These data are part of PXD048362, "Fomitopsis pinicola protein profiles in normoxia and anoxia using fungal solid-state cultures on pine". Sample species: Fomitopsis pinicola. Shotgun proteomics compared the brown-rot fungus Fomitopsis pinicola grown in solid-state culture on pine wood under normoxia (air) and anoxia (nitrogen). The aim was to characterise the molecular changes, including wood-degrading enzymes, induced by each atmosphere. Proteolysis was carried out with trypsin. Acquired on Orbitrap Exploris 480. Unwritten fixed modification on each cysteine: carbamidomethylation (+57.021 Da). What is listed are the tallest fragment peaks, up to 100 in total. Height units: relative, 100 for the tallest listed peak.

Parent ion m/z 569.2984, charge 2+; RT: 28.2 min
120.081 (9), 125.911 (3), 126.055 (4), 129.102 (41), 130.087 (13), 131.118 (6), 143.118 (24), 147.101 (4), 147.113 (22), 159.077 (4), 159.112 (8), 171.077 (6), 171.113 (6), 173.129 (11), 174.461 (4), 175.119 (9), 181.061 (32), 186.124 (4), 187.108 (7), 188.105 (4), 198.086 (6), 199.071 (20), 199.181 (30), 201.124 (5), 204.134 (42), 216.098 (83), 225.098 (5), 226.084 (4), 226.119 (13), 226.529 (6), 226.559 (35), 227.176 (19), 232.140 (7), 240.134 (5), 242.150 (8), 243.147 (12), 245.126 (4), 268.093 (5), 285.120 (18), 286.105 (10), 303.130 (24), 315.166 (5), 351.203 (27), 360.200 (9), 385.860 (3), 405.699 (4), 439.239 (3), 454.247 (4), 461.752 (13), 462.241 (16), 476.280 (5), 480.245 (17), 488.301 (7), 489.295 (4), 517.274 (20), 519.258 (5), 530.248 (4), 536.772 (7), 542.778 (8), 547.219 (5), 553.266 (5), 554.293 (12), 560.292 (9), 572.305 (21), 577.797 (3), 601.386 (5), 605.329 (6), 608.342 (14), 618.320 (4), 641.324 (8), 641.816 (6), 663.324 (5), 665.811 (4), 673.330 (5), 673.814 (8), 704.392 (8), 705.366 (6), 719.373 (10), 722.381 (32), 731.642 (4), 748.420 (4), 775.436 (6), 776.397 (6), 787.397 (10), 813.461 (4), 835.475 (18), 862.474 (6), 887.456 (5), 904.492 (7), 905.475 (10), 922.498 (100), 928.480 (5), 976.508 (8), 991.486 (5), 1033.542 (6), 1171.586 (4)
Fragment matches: {"147.11": "y_1", "204.13": "y_2", "351.20": "y_3", "480.25": "y_4", "608.34": "y_5", "722.38": "y_6", "835.48": "y_7", "922.50": "y_8", "461.75": "y_8++", "216.10": "b_2", "303.13": "b_3", "787.40": "b_7", "991.49": "b_9", "129.10": "y_1-H2O", "130.09": "y_1-NH3", "186.12": "y_2-H2O", "187.11": "y_2-NH3", "904.49": "y_8-H2O", "905.48": "y_8-NH3", "517.27": "y_9-NH3++", "198.09": "b_2-H2O", "199.07": "b_2-NH3", "285.12": "b_3-H2O", "286.11": "b_3-NH3", "641.32": "b_6-NH3", "188.11": "a_2", "560.29": "prec-H2O++", "173.13": "internal SL-CO", "201.12": "internal SL", "243.15": "internal NK", "315.17": "internal SLN", "519.26": "internal NKEF", "120.08": "imm. F"}
Best match: SQSLNKEFGK
Confidence in the match: very high, 99%
Modifications: none
Elemental formula: C49H80N14O17
Calculated mass: 1136.5826 Da
Precursor error: -0.3 ppm
Bonds covered: 8 of 9
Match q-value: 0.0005
Protein: NAD-binding protein (FOMPIDRAFT_1032157, S8F5J6)
Protein positions: 177-186
Observed mass: 1136.582 Da
Specificity: one end was not made by the enzyme